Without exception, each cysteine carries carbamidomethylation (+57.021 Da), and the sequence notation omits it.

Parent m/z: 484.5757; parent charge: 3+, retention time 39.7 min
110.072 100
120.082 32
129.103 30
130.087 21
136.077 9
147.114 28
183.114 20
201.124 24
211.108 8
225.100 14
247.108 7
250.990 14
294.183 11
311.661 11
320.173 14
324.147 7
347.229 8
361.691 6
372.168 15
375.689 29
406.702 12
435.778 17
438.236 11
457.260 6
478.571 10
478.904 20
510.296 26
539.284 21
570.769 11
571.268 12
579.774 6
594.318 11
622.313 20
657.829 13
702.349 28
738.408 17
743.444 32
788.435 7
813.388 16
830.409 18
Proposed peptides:
- HSFLHQYTGSFK, confident, 99%
PTMs: none
Precursor mass error: +4.1 ppm
Protein: Cyclin-dependent kinase 17 (CDK17, Q00537)
Location: 55-66
Protein's organism: Homo sapiens
Stretches of unproven order: L4-H5, G9-S10
Matched peaks:
  110.07 immonium H
  120.08 immonium F
  129.10 y(1)-H2O
  130.09 y(1)-NH3
  136.08 immonium Y
  147.11 y(1)
  211.11 y(4)-NH3(2+)
  225.10 b(2)
  294.18 y(2)
  311.66 b(5)(2+)
  372.17 b(3)
  375.69 b(6)(2+)
  406.70 y(7)-H2O(2+)
  438.24 y(4)
  478.57 precursor-H2O(3+)
  478.90 precursor-NH3(3+)
  539.28 y(5)
  570.77 b(10)-H2O(2+)
  571.27 b(10)-H2O(2+) iso1
  579.77 b(10)(2+)
  594.32 a(5)
  622.31 b(5)
  657.83 y(11)(2+)
  702.35 y(6)
  813.39 y(7)-NH3
  830.41 y(7)

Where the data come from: Source organism: Homo sapiens. Which fragmentation method? HCD.